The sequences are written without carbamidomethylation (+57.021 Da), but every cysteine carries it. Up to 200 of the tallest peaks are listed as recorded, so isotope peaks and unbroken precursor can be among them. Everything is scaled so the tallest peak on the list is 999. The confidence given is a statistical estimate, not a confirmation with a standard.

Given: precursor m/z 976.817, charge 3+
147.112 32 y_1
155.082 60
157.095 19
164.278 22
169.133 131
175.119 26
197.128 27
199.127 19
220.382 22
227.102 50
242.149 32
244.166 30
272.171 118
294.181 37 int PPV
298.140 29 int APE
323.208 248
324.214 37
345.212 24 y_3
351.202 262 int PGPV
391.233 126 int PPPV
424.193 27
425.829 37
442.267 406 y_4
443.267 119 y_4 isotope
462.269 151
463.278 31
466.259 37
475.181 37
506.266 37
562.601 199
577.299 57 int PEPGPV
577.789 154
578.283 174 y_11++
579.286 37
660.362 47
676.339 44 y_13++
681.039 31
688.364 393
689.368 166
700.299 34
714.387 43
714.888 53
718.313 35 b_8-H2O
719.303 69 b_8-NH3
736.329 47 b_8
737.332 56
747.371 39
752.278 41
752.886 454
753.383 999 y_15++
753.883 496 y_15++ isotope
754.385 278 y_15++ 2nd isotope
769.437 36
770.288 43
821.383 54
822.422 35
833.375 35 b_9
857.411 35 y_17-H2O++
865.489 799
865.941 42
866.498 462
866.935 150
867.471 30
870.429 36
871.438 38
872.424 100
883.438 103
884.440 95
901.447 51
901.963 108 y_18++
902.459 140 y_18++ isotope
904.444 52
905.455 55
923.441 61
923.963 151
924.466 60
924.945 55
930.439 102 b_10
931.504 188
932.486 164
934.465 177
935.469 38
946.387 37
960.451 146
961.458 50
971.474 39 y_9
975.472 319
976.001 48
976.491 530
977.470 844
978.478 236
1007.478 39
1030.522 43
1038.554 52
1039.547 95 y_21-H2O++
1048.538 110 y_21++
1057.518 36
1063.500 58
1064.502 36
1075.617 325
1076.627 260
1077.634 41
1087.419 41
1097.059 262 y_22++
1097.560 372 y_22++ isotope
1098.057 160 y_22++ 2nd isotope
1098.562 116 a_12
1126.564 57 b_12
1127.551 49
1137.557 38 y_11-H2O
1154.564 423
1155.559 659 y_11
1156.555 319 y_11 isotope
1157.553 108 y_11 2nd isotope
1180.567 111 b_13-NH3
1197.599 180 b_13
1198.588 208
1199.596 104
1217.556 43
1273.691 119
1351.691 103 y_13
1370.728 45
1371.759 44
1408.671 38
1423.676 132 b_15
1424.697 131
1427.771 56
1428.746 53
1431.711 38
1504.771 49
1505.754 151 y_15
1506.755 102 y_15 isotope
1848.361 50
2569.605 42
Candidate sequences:
  YGGSVGSQPPPVAPEPGPVPSSPSQ[Deamidated]EPPTK (prob. 90%)
PTMs: deamidation on Q25 | Formula: C130H198N32O45 | Calculated mass: 2927.4189 Da | Bond coverage: 12 of 29 | From protein: UBX domain-containing protein 1 (UBXN1, Q04323) | Position in protein: 179-208 | Species: Homo sapiens | Stretches of unproven order: Y1-Q8, P11-V12, P14-E15, P16-G17, P18-V19, P20-S21, S22-E26, P28-T29

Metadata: Species of origin: Homo sapiens. Experimental condition: strain: NB4; material: cells; medium: RPMI-1640; method: label-free nanoLC-MS/MS, Q Exactive, Top10 HCD. Proteolytic enzyme: trypsin. Precursor fragmentation: HCD.